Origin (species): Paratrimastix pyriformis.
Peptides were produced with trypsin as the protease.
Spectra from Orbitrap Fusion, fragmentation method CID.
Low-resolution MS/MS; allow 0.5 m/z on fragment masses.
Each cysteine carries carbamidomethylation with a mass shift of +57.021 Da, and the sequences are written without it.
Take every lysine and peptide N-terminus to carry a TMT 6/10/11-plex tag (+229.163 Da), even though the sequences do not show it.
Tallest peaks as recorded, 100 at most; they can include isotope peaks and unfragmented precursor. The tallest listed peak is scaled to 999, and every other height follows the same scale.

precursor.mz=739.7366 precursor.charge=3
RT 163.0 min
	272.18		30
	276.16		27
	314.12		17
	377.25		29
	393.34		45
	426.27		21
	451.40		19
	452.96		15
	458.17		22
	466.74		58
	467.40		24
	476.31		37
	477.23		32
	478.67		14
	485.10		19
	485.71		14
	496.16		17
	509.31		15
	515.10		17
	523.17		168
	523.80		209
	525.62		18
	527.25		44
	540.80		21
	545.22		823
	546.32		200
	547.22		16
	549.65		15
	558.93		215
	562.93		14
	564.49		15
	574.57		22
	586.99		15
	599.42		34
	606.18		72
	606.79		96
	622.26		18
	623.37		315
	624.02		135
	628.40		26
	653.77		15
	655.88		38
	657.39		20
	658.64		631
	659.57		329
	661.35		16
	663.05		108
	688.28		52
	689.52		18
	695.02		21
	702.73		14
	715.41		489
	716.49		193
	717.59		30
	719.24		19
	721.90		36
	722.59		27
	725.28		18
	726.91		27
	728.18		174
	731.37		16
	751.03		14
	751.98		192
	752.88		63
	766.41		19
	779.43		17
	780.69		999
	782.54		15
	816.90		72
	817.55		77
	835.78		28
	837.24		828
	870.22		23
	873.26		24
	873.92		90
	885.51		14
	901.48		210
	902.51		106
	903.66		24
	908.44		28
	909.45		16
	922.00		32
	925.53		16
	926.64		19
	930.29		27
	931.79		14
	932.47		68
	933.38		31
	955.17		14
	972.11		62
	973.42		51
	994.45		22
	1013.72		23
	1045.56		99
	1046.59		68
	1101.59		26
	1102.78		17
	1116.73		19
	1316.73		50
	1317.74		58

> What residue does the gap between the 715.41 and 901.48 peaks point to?
A difference of 186.07 is observed; it matches tryptophan (W), residue mass 186.08.

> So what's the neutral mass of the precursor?
Neutral mass: 2216.188 Da; formula: (m/z − 1.00728) × 3.

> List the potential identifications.
#1 FVPDPFIAEAWGLPATTR, 99%

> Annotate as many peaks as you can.
276.16: y2
476.31: b2
527.25: y5-18
545.22: y5
546.32: y5+i
558.93: b8^2
623.37: b9^2
658.64: b10^2
688.28: b4
715.41: y7
716.49: y7+i
751.98: b11^2
780.69: b12^2
837.24: b13^2
901.48: y8
902.51: y8+i
932.47: b6
933.38: b6+i
1045.56: b7
1046.59: b7+i
1101.59: y10
1102.78: y10+i
1316.73: b10

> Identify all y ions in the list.
y2, y5, y7, y8 and y10.